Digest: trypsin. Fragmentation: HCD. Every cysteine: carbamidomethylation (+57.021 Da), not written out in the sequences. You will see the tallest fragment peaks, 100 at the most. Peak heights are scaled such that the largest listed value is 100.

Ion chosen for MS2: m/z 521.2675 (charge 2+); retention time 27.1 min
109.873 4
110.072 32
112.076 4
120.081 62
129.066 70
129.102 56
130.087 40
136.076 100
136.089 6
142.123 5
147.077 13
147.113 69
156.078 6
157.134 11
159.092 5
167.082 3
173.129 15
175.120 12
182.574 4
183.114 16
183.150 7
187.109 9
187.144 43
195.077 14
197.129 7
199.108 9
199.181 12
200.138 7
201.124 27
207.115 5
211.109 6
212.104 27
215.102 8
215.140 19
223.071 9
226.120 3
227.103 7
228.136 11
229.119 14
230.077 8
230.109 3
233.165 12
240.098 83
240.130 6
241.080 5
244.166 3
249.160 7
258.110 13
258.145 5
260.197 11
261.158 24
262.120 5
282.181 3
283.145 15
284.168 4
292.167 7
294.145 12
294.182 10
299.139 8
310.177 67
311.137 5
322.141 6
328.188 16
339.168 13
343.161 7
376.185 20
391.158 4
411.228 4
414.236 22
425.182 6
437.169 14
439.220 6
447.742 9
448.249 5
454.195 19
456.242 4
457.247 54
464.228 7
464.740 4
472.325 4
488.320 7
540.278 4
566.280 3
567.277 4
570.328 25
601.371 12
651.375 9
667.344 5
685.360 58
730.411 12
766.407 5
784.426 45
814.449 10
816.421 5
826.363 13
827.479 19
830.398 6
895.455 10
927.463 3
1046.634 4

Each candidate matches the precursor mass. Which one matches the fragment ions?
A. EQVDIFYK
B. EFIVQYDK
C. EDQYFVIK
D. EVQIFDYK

The answer is EQVDIFYK, option A.

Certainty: 0.99
Labelled peaks: 120.08 (imm(F)); 129.10 (y1-H2O); 130.09 (y1-NH3); 136.08 (imm(Y)); 147.11 (y1); 187.11 (internal VD-CO); 200.14 (internal QV-CO); 201.12 (internal DI-CO); 215.10 (internal VD); 228.14 (internal QV); 229.12 (internal DI); 240.10 (b2-H2O); 241.08 (b2-NH3); 258.11 (b2); 283.15 (internal FY-CO); 292.17 (y2-H2O); 310.18 (y2); 311.14 (internal FY); 328.19 (internal VDI); 339.17 (b3-H2O); 343.16 (internal QVD); 376.19 (internal DIF); 447.74 (y7-H2O++); 454.20 (b4-H2O); 457.25 (y3); 567.28 (b5-H2O); 570.33 (y4); 667.34 (y5-H2O); 685.36 (y5); 784.43 (y6); 895.46 (y7-NH3)